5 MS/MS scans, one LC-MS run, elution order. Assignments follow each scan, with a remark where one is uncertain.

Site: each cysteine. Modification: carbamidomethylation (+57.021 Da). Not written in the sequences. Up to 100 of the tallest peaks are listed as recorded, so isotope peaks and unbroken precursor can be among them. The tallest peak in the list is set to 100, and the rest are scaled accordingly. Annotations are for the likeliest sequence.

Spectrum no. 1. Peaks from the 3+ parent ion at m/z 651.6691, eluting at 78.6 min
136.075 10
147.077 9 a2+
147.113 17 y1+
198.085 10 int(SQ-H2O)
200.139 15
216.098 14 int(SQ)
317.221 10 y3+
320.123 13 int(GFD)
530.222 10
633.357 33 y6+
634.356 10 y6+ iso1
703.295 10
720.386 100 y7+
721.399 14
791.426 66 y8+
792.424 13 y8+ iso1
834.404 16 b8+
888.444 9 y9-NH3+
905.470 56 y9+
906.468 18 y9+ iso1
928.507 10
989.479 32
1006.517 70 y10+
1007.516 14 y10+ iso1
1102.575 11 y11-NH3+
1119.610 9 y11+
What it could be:
- SSQGFDVLITNASSTQGIK (prob. 90%)
PTMs: none; Bond coverage: 8 of 18

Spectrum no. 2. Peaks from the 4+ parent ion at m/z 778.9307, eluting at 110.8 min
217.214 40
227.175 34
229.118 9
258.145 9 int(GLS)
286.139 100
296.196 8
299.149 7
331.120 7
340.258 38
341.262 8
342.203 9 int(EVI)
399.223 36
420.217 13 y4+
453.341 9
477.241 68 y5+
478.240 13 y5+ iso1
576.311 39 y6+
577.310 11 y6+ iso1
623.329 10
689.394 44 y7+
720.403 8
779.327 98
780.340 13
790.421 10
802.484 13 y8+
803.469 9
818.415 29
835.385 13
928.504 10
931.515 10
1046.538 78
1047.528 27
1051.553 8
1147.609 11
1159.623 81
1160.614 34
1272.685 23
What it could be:
- TKTPVRQALSDAGLSLSEIDEVILVGGSTR (prob. 60%)
Likely also present: DGIIIDIDTAAEAIK (2+), giving 286.139 b3+, 399.223 b4+, 931.515 y9+, 1046.538 y10+, 1159.623 y11+

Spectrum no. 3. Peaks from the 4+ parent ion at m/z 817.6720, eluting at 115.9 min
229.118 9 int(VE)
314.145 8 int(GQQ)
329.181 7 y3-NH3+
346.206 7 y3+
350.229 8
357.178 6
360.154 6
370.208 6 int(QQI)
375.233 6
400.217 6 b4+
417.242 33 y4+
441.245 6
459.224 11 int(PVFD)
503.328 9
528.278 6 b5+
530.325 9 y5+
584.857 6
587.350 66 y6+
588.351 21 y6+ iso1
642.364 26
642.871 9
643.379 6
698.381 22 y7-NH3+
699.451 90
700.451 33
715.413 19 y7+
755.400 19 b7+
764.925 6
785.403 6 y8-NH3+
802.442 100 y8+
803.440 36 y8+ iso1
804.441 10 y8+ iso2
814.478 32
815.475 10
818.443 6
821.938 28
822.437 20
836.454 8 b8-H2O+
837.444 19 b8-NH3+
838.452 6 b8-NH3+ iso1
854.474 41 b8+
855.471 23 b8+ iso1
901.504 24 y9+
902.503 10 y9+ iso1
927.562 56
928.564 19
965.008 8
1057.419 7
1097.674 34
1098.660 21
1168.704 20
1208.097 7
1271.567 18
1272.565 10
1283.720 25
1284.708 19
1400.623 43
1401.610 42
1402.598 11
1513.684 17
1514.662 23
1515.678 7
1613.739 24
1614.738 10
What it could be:
- TLGQQINVPVFDMGTEHSAVEIVSQGLAQAK (prob. 90%)
PTMs: none; Bond coverage: 11 of 30

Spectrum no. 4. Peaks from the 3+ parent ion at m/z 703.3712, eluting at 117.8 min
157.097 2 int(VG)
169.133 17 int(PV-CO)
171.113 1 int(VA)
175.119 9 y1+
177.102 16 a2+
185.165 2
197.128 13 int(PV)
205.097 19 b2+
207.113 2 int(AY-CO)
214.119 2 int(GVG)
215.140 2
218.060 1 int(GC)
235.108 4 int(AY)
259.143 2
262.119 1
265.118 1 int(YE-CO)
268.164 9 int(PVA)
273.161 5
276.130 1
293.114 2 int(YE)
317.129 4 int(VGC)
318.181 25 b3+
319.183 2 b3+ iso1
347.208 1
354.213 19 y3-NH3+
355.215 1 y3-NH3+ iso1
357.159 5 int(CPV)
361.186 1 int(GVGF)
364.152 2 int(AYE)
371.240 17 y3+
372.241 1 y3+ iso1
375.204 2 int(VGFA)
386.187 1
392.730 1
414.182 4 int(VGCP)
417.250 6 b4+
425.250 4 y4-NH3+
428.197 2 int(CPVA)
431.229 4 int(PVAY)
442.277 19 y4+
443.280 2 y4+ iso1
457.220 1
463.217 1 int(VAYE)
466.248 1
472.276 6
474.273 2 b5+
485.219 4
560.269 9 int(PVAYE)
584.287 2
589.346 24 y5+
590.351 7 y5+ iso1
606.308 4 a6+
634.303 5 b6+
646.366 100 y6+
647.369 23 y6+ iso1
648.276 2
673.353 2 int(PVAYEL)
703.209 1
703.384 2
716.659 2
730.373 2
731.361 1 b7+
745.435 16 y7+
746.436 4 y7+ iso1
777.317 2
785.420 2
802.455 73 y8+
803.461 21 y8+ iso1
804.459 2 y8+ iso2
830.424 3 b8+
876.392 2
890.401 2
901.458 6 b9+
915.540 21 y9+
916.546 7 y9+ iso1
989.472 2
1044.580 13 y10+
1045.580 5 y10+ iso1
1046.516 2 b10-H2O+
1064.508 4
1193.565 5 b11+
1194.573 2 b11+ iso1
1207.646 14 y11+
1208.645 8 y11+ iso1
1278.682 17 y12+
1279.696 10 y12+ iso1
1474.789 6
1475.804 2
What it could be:
- GFIVGCPVAYELGVGFAPVR (prob. 99%)
PTMs: only the fixed ones; Bond coverage: 17 of 19

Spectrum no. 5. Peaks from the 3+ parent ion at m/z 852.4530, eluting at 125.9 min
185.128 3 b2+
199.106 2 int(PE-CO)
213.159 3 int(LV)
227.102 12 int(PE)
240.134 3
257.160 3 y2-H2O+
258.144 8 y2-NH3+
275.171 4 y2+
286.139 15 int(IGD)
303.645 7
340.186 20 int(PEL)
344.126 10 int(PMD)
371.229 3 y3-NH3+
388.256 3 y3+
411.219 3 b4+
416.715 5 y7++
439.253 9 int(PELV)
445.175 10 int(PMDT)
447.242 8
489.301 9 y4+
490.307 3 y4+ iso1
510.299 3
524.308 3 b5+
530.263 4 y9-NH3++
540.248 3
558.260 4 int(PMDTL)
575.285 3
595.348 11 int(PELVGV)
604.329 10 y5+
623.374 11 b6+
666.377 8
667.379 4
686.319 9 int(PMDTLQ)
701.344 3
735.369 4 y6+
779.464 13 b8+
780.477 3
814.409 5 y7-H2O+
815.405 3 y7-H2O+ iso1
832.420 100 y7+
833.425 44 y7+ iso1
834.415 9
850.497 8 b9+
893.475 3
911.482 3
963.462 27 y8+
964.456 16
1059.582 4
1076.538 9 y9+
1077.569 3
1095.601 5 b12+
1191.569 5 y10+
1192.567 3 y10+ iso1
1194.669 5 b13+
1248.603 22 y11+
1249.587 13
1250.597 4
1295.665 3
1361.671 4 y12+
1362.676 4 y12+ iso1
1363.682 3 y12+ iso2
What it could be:
- IAPELVGVASTGVIGDLMPMDTLQK (prob. 99%)
PTMs: none; Bond coverage: 18 of 24

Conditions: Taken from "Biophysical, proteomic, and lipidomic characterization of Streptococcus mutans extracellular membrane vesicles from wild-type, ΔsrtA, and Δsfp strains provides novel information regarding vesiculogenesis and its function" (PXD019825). The sample comes from Streptococcus mutans serotype C. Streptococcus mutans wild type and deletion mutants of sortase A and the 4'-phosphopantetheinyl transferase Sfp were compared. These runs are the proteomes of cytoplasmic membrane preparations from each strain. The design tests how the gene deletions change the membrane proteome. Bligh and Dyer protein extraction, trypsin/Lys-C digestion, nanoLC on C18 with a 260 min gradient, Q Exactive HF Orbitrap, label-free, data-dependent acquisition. Digestion enzyme: trypsin. Data were collected on Q Exactive HF.